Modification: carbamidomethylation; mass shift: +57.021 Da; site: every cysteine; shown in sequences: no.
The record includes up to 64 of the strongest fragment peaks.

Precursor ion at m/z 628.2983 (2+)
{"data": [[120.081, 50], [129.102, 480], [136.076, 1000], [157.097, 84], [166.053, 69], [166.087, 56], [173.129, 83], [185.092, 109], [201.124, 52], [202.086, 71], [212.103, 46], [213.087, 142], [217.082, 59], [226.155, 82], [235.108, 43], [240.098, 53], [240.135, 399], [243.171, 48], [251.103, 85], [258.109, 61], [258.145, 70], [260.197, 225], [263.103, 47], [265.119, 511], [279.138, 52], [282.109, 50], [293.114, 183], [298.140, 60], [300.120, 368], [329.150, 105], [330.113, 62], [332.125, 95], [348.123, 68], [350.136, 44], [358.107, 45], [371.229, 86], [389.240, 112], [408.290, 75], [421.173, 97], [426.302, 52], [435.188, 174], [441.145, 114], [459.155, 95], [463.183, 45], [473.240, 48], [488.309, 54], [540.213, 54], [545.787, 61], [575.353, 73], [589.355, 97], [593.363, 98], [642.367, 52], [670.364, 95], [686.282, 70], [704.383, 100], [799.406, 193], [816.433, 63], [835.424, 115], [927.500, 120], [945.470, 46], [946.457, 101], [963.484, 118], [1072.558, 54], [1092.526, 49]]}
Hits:
* YEQMDTVEKL [0.99]
PTMs: none
Calculated monoisotopic mass: 1254.5802 Da
Error: +1.5 ppm
Backbone bonds with an ion: 8 of 9
Source protein: Large ribosomal subunit protein mL37 (mrpl-37, O18199)
Residues: 402-411
Species: Caenorhabditis elegans
Assigned peaks:
y2: 260.197
y3: 389.240
y4: 488.309
y5: 589.355
y6: 704.383
y7: 835.424
y8: 963.484
y9: 1092.526
b2: 293.114
b3: 421.173
y2-NH3: 243.171
y3-H2O: 371.229
y8-H2O: 945.470
y8-NH3: 946.457
y8-H2O^2+: 473.240
a2: 265.119
internal MDT-H2O: 330.113
internal MDT: 348.123
imm Y: 136.076

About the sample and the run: The sample was sourced from Caenorhabditis elegans. Conditions of this sample: strain: syp-4::ha(ie29); gfp::cosa-1(meIs8); genotype: HA-tagged SYP-4, GFP-tagged COSA-1; material: meiotic nuclei from germline; time: young adult (48 hours after L1); medium: peptone-enriched nematode growth medium with E. coli OP50; treatment: bait: anti-HA antibody (SYP-4::HA); extract: anti-HA immunoprecipitation, in-gel digestion. Digested with chymotrypsin.